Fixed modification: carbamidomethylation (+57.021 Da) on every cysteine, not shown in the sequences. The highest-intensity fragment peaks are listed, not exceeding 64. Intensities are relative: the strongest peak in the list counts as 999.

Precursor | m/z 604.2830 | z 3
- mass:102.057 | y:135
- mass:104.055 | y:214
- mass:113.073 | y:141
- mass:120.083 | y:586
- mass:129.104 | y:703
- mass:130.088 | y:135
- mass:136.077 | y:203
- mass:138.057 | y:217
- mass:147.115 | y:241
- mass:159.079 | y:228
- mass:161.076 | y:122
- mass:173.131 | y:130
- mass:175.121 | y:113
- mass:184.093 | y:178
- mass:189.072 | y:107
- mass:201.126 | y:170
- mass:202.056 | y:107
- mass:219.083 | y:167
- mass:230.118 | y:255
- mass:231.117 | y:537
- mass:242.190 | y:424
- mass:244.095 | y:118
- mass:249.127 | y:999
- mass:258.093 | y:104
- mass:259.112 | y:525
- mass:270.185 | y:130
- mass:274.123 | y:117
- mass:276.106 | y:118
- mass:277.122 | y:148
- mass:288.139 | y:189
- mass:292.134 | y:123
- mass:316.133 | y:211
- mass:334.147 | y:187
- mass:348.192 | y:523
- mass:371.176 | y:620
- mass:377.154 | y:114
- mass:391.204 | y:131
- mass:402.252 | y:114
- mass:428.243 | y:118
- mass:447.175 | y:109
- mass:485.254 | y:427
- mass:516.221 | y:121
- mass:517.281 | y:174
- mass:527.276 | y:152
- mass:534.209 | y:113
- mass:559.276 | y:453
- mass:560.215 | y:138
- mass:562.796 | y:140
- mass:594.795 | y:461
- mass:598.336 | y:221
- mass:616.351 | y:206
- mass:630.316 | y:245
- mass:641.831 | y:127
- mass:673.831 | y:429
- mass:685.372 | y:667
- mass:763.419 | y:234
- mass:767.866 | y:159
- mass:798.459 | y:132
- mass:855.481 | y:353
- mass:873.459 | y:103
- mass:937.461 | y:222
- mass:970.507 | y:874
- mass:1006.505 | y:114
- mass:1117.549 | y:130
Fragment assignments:
y1+	147.115
y4+	348.192
y5+	485.254
y6+	598.336
y7+	685.372
y8+	798.459
y9+	855.481
y9++	428.243
y10+	970.507
y11+	1117.549
y11++	559.276
y12++	594.795
y13++	630.316
y14++	673.831
y16++	767.866
b2+	277.122
b3+	334.147
y1-H2O+	129.104
y1-NH3+	130.088
y11-CH4SO++	527.276
y12-CH4SO++	562.796
y14-CH4SO++	641.831
b2-H2O+	259.112
b3-H2O+	316.133
b4-H2O+	447.175
b5-H2O+	534.209
a1+	102.057
a2+	249.127
internal SA	159.079
internal GM-CO	161.076
internal IS-CO	173.131
internal GM	189.072
internal IS	201.126
internal MS	219.083
internal SAA	230.118
internal GMS-H2O	258.093
internal GMS	276.106
internal SAAM[Oxidation]	377.154
immonium M	104.055
immonium F	120.083
Likeliest peptide: EFGMSAAM[Oxidation]N[Deamidated]GISLHGGSK
Confidence: high, 99%
Calculated mass: 1809.8026 Da
Error: +13.6 ppm
Matched intensity: 71%
Source protein: Transketolase (tkt, A0AAW8R8E8)
Residues: 410-427
Taxon: Carnobacterium divergens
Order not fixed by the main ion series: E1-F2, G15-S17

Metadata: Sample details: material: bacterial cells; medium: meat simulation medium; time: exponential growth phase. Enzyme: trypsin. Note that the data were acquired on Q Exactive HF-X with HCD fragmentation.